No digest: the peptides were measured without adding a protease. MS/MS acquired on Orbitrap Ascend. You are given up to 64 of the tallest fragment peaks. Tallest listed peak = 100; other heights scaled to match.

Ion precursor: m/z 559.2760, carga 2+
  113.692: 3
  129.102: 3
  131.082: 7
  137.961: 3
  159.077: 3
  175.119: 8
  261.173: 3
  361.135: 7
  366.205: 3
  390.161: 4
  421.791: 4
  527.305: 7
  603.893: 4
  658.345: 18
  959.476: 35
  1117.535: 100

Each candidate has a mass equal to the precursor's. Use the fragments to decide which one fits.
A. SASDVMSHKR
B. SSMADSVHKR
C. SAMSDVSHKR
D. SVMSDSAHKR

A

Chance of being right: 0.99
Peak assignments:
  175.12 y1 +R
  527.31 y4 +SHK
  658.35 y5 +M
  959.48 y8 +SDV
  159.08 b2 +SA
  361.14 b4 +SD
  131.08 a2